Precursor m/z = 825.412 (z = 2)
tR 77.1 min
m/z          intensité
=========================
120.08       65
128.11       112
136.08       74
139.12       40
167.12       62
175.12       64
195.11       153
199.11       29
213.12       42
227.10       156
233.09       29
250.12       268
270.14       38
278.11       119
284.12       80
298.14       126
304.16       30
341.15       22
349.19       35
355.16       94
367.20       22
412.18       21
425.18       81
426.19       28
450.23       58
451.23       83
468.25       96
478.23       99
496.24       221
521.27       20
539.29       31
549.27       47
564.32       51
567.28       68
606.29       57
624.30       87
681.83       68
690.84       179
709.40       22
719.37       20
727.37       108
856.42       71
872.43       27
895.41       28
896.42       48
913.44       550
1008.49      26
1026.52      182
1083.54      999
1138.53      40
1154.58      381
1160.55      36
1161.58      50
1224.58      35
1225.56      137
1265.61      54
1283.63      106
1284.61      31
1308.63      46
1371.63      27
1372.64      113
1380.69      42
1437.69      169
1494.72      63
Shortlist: {"(+42.01)-LGGPEAGLGEYLFER": 0.99}
Calculated monoisotopic mass: 1648.8097 Da
Backbone bonds with an ion: 14 of 14
Protein match: Ferritin light chain (FTL, P02792)
Residues: 155-169
Measured neutral mass: 1648.809 Da
Assigned peaks: 120.08 imm(F) | 128.11 a(1) | 136.08 imm(Y) | 175.12 y(1) | 195.11 b(2)-18 | 199.11 internal-PE-28 | 213.12 b(2) | 227.10 internal-PE | 270.14 b(3) | 284.12 internal-GPE | 298.14 internal-PEA | 304.16 y(2) | 349.19 b(4)-18 | 355.16 internal-GPEA | 367.20 b(4) | 451.23 y(3) | 468.25 a(5) | 478.23 b(5)-18 | 496.24 b(5) | 549.27 b(6)-18 | 564.32 y(4) | 567.28 b(6) | 606.29 b(7)-18 | 624.30 b(7) | 681.83 y(12)-18^2 | 690.84 y(12)^2 | 719.37 b(8)-18 | 727.37 y(5) | 856.42 y(6) | 896.42 y(7)-17 | 913.44 y(7) | 1026.52 y(8) | 1083.54 y(9) | 1154.58 y(10) | 1265.61 y(11)-18 | 1283.63 y(11) | 1380.69 y(12) | 1437.69 y(13) | 1494.72 y(14)
Apparently also in the isolation window: NYFSELTM(+15.99)ELEEK/2 at m/z 824.87, with 278.11 b(2) | 425.18 b(3) | 895.41 y(7) | 1008.49 y(8) | 1371.63 y(11)

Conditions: organism=Homo sapiens. Protein cleavage by trypsin. Peptide fragmentation: HCD.